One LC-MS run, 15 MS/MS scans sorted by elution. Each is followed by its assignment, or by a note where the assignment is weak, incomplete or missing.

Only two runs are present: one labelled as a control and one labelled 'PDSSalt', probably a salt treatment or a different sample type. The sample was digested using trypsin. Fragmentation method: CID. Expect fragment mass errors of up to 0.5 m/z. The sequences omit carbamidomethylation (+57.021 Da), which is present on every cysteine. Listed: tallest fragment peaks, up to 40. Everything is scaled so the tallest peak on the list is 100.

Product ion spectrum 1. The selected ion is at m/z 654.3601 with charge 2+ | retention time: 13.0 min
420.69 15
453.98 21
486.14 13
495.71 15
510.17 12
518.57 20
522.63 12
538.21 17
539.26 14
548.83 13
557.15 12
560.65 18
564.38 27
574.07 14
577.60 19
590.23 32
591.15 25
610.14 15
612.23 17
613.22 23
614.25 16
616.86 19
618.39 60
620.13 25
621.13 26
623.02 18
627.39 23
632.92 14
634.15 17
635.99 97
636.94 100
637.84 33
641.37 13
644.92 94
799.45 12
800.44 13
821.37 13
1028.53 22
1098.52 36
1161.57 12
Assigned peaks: 644.92 -> precursor-H2O++ | 618.39 -> y11++ | 1098.52 -> y10 | 486.14 -> y4 | 821.37 -> b8 | 799.45 -> y7
Possible sequences:
* AHAVENAKPLEK as its M+1 isotope, probability 0.60
* none of these, probability 0.40

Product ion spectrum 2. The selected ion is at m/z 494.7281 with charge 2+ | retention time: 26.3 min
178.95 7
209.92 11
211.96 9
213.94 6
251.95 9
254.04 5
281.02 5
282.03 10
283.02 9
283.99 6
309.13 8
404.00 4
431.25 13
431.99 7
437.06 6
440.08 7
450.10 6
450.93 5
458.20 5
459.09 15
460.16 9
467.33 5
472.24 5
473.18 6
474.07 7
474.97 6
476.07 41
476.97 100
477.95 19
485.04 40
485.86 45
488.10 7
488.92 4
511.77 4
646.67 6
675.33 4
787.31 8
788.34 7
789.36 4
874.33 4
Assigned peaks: 485.04 -> precursor-H2O++ | 787.31 -> y7 | 874.33 -> y8
Possible sequences:
* ISGSDYSMK as its M+1 isotope, probability 0.50
* none of these, probability 0.50

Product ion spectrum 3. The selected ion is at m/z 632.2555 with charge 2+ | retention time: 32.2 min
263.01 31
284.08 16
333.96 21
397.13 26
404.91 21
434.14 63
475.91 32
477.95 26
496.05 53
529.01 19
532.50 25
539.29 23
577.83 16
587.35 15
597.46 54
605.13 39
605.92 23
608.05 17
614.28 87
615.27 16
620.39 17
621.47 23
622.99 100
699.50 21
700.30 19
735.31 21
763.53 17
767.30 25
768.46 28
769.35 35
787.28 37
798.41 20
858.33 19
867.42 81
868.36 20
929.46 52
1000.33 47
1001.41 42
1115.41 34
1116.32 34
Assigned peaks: 622.99 -> precursor-H2O++ | 929.46 -> b10 | 1000.33 -> b11 | 605.13 -> y6 | 787.28 -> b8 | 1115.41 -> b12 | 263.01 -> y2 | 333.96 -> y3 | 529.01 -> b6 | 858.33 -> b9
Possible sequences:
* AAADAEEEAAADE as its M+1 isotope, probability 0.99
Cleavages seen: 7 of 12

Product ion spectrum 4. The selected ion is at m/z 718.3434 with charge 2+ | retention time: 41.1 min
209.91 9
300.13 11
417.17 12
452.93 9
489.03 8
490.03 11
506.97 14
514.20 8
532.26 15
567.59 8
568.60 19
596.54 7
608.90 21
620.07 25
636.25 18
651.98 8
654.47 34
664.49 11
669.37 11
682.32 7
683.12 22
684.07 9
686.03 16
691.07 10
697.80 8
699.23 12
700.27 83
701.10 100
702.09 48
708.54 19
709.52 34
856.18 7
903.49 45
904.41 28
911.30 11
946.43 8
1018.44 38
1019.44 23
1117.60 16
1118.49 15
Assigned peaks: 903.49 -> y9 | 1018.44 -> y10 | 904.41 -> y9 M+1 | 1019.44 -> y10 M+1 | 608.90 -> y12++ | 1117.60 -> y11 | 532.26 -> b5 | 417.17 -> b4 | 300.13 -> b3-H2O | 514.20 -> b5-H2O
Possible sequences:
* MSVVDPDVDAGTTK as its M+1 isotope, probability 0.90
Cleavages seen: 4 of 13

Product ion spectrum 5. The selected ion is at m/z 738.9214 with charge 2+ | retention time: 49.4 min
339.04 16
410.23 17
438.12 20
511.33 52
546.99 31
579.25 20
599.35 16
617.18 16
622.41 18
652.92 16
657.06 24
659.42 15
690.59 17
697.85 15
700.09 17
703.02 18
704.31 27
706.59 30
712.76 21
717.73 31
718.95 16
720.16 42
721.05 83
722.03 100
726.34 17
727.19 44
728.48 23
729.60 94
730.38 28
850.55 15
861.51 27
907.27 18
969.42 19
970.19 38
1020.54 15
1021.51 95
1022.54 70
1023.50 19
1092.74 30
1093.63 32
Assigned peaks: 1021.51 -> y11 | 729.60 -> precursor-H2O++ | 1022.54 -> y11 M+1 | 511.33 -> y11++ | 546.99 -> y12++ | 1092.74 -> y12 | 706.59 -> b8 | 438.12 -> b5-NH3 | 850.55 -> y9-NH3
Possible sequences:
* VNGIAPGPIGGTPGLR as its M+1 isotope, probability 0.35
* none of these, probability 0.65

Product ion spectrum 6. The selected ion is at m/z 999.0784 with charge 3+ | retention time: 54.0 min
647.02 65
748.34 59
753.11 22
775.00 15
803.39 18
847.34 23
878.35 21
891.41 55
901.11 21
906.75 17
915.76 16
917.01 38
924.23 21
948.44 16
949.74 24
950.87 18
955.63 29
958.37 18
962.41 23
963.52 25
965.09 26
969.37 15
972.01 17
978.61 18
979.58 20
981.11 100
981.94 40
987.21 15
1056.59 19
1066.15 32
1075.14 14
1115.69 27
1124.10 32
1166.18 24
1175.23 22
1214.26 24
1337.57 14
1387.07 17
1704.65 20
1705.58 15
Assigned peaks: 647.02 -> y7 | 748.34 -> y8 | 891.41 -> y21++ | 1124.10 -> b24++ | 955.63 -> y22++ | 1115.69 -> b24-H2O++ | 1214.26 -> b11 | 1166.18 -> b25-H2O++ | 847.34 -> y9 | 753.11 -> y18++ | 1175.23 -> b25++ | 1704.65 -> b17 | 1056.59 -> y24-H2O++ | 958.37 -> y11-NH3 | 803.39 -> b16++ | 915.76 -> b19-H2O++ | 1705.58 -> b17 M+1 | 775.00 -> b15++ | 1075.14 -> b23++ | 1337.57 -> b30-H2O++
Possible sequences:
* DFGSENTN[+0.9840]GYQGGYGGVGSGDGAVTGGGDGER, probability 0.45
* DFGSEN[+0.9840]TNGYQGGYGGVGSGDGAVTGGGDGER, probability 0.10
* none of these, probability 0.45
The site of the modification is ambiguous.

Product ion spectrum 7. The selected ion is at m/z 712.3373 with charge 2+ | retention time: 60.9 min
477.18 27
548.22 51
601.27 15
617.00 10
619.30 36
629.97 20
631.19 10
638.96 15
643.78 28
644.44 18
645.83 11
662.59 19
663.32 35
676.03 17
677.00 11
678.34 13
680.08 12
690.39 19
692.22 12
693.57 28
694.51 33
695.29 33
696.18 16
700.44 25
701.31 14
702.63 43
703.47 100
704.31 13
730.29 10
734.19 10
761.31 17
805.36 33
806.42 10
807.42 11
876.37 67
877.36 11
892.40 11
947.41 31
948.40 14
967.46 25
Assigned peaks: 703.47 -> precursor-H2O++ | 876.37 -> b9 | 548.22 -> y7 | 619.30 -> y8 | 663.32 -> b6 | 805.36 -> b8 | 947.41 -> b10 | 477.18 -> y6 | 690.39 -> y9 | 761.31 -> y10 | 601.27 -> y8-H2O | 948.40 -> b10 M+1 | 877.36 -> b9 M+1 | 734.19 -> b7 | 806.42 -> b8 M+1
Possible sequences:
* FTAEDVAAAAGGATAT, probability 0.90
Precursor mass error: -1.9 ppm; Cleavages seen: 5 of 15

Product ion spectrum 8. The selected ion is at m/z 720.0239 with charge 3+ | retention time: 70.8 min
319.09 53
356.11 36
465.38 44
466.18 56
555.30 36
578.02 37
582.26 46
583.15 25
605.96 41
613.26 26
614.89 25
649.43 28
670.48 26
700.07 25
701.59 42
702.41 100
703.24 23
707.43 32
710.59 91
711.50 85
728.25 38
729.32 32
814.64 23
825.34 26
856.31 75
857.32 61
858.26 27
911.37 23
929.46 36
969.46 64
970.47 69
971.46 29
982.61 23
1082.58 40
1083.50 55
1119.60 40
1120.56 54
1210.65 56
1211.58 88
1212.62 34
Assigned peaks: 465.38 -> y9++ | 605.96 -> b12-H2O++ | 728.25 -> b14++ | 578.02 -> y12++ | 929.46 -> y9 | 707.43 -> y14++ | 825.34 -> b8-H2O | 614.89 -> b12++ | 814.64 -> y16++ | 911.37 -> y9-H2O or y18-H2O++ | 982.61 -> y10-H2O
Possible sequences:
* EMGIVDVVCPGAPETAAEALK as its M+1 isotope, probability 0.90
Cleavages seen: 5 of 20

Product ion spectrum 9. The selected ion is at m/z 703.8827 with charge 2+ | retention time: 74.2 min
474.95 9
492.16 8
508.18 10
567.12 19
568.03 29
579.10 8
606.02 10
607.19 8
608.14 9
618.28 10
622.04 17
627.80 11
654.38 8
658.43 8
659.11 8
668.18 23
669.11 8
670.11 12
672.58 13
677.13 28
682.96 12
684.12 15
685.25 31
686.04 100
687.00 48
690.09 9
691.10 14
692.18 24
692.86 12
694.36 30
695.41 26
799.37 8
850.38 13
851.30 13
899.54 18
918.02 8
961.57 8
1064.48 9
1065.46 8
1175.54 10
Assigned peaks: 685.25 -> b6 | 694.36 -> precursor-H2O++ | 850.38 -> y7 | 1064.48 -> y9
Possible sequences:
* ELVDVEQFLVSK as its M+1 isotope, probability 0.55
* none of these, probability 0.45

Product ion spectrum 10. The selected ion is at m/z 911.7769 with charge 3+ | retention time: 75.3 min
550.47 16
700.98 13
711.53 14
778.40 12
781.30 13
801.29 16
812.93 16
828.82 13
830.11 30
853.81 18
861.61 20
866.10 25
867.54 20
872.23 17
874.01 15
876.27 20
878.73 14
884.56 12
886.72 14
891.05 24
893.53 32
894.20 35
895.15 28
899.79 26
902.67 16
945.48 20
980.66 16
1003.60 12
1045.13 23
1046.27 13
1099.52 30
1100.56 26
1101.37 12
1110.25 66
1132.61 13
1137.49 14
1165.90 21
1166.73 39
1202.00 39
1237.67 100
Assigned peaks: 1237.67 -> y23++ | 1110.25 -> y20++ | 1202.00 -> y22++ | 1166.73 -> y21++ | 866.10 -> b16++ | 945.48 -> y17++ | 867.54 -> y15++ | 711.53 -> b13++ | 1132.61 -> b21++ | 1003.60 -> y9 | 778.40 -> y21+++
Possible sequences:
* CVAALEEAGVEYELVPIN[+0.9840]FGTGEHK, probability 0.40
* CVAALEEAGVEYEIVPIN[+0.9840]FGTGEHK, probability 0.40
* none of these, probability 0.20
The I/L forms fit the peaks equally well.

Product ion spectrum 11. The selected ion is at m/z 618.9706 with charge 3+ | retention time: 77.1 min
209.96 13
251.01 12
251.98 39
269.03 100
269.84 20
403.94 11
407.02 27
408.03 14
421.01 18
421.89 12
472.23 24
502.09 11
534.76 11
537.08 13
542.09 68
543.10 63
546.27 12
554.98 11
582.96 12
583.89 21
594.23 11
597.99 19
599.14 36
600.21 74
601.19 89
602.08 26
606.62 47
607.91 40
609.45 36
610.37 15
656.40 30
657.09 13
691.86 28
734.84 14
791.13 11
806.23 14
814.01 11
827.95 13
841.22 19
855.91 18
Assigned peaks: 600.21 -> b11++ | 656.40 -> y6 | 691.86 -> b13++ | 472.23 -> y4 | 806.23 -> y15++
Possible sequences:
* LESVSEM[+15.9949]GYDALASIPR as its M+1 isotope, probability 0.80
* none of these, probability 0.20

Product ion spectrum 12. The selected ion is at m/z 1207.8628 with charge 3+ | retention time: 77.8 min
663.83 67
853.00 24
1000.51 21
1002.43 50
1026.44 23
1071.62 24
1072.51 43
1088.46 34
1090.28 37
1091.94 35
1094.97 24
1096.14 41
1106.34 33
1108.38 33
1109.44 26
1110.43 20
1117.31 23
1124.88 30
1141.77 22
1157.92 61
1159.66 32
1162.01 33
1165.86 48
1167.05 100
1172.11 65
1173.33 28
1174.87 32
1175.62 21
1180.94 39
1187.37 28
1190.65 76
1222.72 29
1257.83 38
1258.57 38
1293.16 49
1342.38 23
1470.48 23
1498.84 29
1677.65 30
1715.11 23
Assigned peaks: 663.83 -> y14++ | 1293.16 -> y26++ | 1257.83 -> y25++ | 1088.46 -> b13-H2O | 1106.34 -> b13 | 1000.51 -> y20++
Possible sequences:
* GGAGGMSAFDALAAAEDQDQGEDEPPASAAASELEAGR as its M+2 isotope, probability 0.40
* none of these, probability 0.60

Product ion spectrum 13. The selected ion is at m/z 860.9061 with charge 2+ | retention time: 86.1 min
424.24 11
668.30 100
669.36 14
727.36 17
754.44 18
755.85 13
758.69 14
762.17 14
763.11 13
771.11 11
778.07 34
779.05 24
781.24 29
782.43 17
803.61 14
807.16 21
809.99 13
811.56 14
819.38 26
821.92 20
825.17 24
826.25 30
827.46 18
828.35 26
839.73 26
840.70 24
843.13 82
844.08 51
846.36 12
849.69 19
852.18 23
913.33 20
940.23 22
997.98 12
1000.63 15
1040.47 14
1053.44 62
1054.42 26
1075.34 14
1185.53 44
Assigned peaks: 668.30 -> y6 | 1053.44 -> b9 | 1185.53 -> y11 | 781.24 -> y7 | 1054.42 -> b9 M+1 | 940.23 -> b8 | 782.43 -> y7 M+1 | 669.36 -> y6 M+1 | 424.24 -> y4
Possible sequences:
* CFDIFDAAIPFGGYK, probability 0.80
* none of these, probability 0.20

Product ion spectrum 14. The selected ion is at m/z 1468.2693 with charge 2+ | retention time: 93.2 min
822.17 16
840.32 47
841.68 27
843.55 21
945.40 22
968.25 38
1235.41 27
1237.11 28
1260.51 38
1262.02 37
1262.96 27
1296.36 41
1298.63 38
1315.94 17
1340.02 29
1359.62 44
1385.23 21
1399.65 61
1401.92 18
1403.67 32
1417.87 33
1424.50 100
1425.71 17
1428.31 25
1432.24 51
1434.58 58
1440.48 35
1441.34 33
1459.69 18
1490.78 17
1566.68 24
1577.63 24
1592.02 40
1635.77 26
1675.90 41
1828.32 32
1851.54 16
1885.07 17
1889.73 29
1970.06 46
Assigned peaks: 1432.24 -> y27++ | 840.32 -> b9 | 1359.62 -> y13 | 1298.63 -> b13-NH3 | 1260.51 -> y12 | 1403.67 -> y26++ | 1490.78 -> y14 | 822.17 -> y8
Possible sequences:
* AGPFVGLVVPNTYEMVPVLESPSFVASK as its M+1 isotope, probability 0.55
* AGPFVGLVVPN[+0.9840]TYEMVPVLESPSFVASK, probability 0.10
* none of these, probability 0.35
A deamidated peptide is hard to tell from a heavier isotope of the unmodified one.

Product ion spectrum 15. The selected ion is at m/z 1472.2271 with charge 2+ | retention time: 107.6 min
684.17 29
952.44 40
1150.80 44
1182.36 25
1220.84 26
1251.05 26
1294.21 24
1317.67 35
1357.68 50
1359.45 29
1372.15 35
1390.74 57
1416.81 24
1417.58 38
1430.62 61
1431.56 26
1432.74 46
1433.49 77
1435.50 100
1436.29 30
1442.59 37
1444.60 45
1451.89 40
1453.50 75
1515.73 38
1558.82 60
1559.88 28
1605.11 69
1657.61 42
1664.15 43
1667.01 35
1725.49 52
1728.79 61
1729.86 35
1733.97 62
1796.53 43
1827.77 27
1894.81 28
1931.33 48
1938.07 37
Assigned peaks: 1728.79 -> y15 | 1558.82 -> y13 | 1357.68 -> y25++ | 1657.61 -> y14 | 1729.86 -> y15 M+1 | 1559.88 -> y13 M+1 | 1827.77 -> y16
Possible sequences:
* LDNFDGPAVGEVAVEAQLYEEAFAIFK as its M+1 isotope, probability 0.60
* none of these, probability 0.40